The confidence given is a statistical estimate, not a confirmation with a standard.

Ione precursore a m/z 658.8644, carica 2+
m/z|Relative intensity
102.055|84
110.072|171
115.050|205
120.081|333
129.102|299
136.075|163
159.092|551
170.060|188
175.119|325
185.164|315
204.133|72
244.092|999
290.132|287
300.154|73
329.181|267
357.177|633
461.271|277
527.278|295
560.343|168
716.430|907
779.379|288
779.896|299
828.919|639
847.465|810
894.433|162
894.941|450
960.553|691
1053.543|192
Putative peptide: GGEILMGVVGSIGK
ID confidence: 99%
Mods: none
Monoisotopic mass: 1315.7170 Da
Precursor mass error: -2.1 ppm
Explained intensity: 54%
Backbone bonds with an ion: 8 of 13
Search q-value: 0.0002
Protein's organism: Pseudomonas putida
Measured neutral mass: 1315.714 Da
Labelled peaks:
102.06: Imm-E
115.05: b2
129.10: y1-H2O
204.13: y2
244.09: b3
300.15: internal-GEI
329.18: a4
357.18: b4
461.27: y5
560.34: y6
716.43: y8
847.47: y9
960.55: y10

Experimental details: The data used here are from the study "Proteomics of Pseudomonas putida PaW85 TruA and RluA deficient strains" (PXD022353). organism=Pseudomonas putida KT2440. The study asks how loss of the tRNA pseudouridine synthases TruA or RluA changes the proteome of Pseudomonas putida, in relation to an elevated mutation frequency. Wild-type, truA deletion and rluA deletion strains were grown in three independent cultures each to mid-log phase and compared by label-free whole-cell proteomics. Enzyme: trypsin. The instrument was LTQ Orbitrap XL.